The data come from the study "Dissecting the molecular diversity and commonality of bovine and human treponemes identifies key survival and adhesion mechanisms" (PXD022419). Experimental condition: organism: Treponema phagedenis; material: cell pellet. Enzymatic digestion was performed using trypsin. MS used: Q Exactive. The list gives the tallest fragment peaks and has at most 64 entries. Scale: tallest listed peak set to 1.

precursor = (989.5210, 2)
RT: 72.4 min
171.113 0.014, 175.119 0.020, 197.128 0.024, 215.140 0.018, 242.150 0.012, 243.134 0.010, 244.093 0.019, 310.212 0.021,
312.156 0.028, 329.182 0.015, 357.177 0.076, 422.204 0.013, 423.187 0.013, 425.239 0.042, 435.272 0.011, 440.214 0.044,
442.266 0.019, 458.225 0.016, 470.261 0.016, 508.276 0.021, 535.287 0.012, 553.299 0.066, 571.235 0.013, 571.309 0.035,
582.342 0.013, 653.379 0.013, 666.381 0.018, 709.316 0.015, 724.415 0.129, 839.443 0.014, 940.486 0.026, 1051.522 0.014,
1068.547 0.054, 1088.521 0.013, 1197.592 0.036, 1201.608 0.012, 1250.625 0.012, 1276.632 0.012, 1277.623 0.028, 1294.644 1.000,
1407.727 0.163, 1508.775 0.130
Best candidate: LGADLTLPEQTDAAFFIR
Estimated confidence: high, 99%
Modified residues: none | Formula: C90H140N22O28 | Cleavages seen: 15 of 17 | Protein match: Fibronectin type III domain protein (FUT82_06470, A0A0B7GVV6) | Protein positions: 320-337 | Observed mass: 1977.027 Da | Order taken from the database: L1-G2, F16-I17
Peaks accounted for:
1294.644  y11
1407.727  y12
1508.775  y13
724.415  y6
357.177  b4
553.299  b6-H2O
1068.547  y9
1197.592  y10
571.309  b6
1277.623  y11-NH3
940.486  y8
197.128  internal LT-H2O
175.119  y1
442.266  a5
244.093  internal GAD
666.381  b7-H2O
215.140  internal LT
470.261  b5
329.182  a4
1051.522  y9-NH3
171.113  b2
839.443  y7
653.379  y5
582.342  y4
571.235  internal PEQTD
242.150  b3
1276.632  y11-H2O
435.272  y3